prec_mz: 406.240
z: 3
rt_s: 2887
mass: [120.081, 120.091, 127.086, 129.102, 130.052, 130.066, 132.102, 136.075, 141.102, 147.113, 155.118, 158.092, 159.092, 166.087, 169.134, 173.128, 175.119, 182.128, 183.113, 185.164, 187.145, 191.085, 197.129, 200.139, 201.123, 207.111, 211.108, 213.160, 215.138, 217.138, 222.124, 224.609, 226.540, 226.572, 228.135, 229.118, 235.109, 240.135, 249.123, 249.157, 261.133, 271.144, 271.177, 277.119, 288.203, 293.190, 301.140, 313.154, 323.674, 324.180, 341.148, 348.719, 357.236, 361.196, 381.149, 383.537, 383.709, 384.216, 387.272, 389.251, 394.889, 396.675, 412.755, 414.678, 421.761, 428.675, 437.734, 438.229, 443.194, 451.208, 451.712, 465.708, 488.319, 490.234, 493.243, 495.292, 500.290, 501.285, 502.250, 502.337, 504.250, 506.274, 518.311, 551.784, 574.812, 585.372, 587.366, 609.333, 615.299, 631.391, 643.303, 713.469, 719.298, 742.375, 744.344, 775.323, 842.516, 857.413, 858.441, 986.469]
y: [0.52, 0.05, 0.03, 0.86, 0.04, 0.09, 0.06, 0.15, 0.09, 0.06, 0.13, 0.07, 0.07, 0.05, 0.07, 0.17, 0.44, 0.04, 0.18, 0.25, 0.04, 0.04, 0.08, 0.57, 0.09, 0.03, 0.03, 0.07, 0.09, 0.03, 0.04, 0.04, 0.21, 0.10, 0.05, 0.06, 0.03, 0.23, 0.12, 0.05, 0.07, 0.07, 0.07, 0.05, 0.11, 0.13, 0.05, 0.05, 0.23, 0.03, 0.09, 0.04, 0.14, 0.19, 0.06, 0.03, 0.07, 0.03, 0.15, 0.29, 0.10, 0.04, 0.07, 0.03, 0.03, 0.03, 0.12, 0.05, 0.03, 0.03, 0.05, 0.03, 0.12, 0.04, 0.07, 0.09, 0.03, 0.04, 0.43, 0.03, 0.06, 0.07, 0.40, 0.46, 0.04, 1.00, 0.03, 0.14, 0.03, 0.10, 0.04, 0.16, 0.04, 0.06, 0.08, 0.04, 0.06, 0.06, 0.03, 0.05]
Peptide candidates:
#1 NLFEKPVTIR - 0.99
PTMs: none
Monoisotopic mass: 1215.6976 Da
Explained intensity: 35%
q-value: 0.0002
Source protein: 4Fe-4S dicluster domain-containing protein (CBS1_07675, A0ABX5QT49)
Organism: Fervidobacterium changbaicum
Observed mass: 1215.698 Da
Order taken from the database: N1-L2
Marked peaks: y(5) = 585.372, a(2) = 200.139, F immonium = 120.081, y(1) = 175.119, y(3) = 389.251, y(6) = 713.469, y(6)++ = 357.236, y(5)++ = 293.190, y(4) = 488.319, y(2) = 288.203, y(8)++ = 495.292, y(2)-NH3 = 271.177, y(7)-H2O++ = 412.755, y(1)-NH3 = 158.092, y(7) = 842.516, b(4) = 504.250, b(2) = 228.135, y(6)-NH3++ = 348.719, y(7)++ = 421.761, b(2)-NH3 = 211.108

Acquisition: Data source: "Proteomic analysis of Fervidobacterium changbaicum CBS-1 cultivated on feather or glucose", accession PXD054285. The origin of the sample is Fervidobacterium changbaicum. Recorded for this sample: strain: CBS-1; genome: CP026721. Proteolytic enzyme: trypsin. The measurements were made on Orbitrap Exploris 480.